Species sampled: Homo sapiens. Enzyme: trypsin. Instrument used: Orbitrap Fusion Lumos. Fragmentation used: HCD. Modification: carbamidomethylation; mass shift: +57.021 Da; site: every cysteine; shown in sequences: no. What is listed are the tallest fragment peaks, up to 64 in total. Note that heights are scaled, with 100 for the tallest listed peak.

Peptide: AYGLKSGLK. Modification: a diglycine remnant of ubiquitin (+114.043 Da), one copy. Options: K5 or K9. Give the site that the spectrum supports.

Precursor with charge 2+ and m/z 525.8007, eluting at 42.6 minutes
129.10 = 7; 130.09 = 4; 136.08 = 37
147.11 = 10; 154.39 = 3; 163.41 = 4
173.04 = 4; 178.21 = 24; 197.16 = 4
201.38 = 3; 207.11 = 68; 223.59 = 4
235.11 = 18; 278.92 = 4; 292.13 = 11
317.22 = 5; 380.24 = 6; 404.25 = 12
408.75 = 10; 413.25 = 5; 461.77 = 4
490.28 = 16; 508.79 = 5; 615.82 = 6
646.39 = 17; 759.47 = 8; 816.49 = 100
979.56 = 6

There is a fit between y1 at 147.11, y3 at 317.22 and y4 at 404.25 and K5, and none between y1 at 147.11, y3 at 317.22 and y4 at 404.25 and K9. Answer: K5 (AYGLK[+114.0429]SGLK).

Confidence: firm
Fragment annotation: 129.10 (y1-H2O), 130.09 (y1-NH3), 136.08 (imm(Y)), 147.11 (y1), 207.11 (a2), 235.11 (b2), 292.13 (b3), 317.22 (y3), 380.24 (y6²⁺), 404.25 (y4), 408.75 (y7²⁺), 413.25 (int(GLK[+114.0429])), 490.28 (y8²⁺), 646.39 (y5), 759.47 (y6), 816.49 (y7), 979.56 (y8)